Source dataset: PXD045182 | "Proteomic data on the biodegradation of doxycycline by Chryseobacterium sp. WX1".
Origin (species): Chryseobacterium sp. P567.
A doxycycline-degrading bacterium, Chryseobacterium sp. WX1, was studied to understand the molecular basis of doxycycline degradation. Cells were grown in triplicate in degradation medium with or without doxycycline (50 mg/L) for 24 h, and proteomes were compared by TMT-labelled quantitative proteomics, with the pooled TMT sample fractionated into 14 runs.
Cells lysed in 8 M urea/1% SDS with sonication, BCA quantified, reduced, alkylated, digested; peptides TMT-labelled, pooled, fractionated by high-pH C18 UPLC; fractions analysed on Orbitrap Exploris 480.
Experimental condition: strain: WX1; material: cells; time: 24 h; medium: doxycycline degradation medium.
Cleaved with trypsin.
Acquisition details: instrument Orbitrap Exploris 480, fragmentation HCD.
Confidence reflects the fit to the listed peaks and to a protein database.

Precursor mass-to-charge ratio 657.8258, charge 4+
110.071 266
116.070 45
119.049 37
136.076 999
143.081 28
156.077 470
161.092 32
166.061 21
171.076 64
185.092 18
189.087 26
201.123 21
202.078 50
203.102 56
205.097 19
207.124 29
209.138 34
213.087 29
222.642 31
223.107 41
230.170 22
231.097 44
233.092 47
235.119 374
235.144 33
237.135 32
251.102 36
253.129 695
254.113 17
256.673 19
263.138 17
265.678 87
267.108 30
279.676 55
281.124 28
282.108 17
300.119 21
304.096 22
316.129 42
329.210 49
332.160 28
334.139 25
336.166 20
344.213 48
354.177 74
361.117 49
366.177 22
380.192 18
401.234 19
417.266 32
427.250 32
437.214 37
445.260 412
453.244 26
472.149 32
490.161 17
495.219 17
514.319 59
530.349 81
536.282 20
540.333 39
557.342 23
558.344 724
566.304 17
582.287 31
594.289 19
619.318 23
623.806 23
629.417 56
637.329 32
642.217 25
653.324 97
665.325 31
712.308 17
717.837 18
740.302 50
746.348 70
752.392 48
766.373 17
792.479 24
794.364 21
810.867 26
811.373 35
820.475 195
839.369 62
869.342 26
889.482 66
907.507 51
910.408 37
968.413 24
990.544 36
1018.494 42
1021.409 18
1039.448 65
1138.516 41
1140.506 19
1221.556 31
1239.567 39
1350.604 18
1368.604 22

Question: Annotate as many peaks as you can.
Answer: 156.08 -> y1 +H | 253.13 -> y2 +P | 354.18 -> y3 +T | 453.24 -> y4 +V | 582.29 -> y5 +E | 653.32 -> y6 +A | 752.39 -> y7 +V | 1018.49 -> y9 +EH | 623.81 -> y11++ +DI | 717.84 -> y13++ +GM | 746.35 -> y14++ +G | 810.87 -> y15++ +E | 344.21 -> b1 +(tmt)-N | 445.26 -> b2 +T | 558.34 -> b3 +I | 820.48 -> b5 +VY | 907.51 -> b6 +S | 235.12 -> y2-H2O | 336.17 -> y3-H2O | 427.25 -> b2-H2O | 540.33 -> b3-H2O | 990.54 -> b7-H2O | 417.27 -> a2 | 530.35 -> a3 | 792.48 -> a5 | 161.09 -> internal ST-CO | 171.08 -> internal ST-H2O | 189.09 -> internal ST | 201.12 -> internal VT | 203.10 -> internal TE-CO | 209.14 -> internal HV-CO | 213.09 -> internal TE-H2O | 223.11 -> internal YS-CO | 231.10 -> internal TE | 233.09 -> internal YS-H2O | 235.14 -> internal VY-CO | 237.14 -> internal HV | 251.10 -> internal YS | 263.14 -> internal VY | 267.11 -> internal EH | 304.10 -> internal GMD | 361.12 -> internal GGMD | 366.18 -> internal EHV | 380.19 -> internal IEH | 437.21 -> internal EHVA | 495.22 -> internal DIEH | 110.07 -> imm H | 136.08 -> imm Y | 230.17 -> intact tag | 811.37 -> y15++ isotope

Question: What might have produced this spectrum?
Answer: (tmt)-NTIVYSTEGGMDIEHVAEVTPH
Assignment confidence: firm

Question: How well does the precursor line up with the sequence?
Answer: We calculate m/z 657.8258, so the error is 0.0 ppm.

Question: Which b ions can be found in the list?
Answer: b1, b2, b3, b5 and b6.

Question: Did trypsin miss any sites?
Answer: No missed cleavages.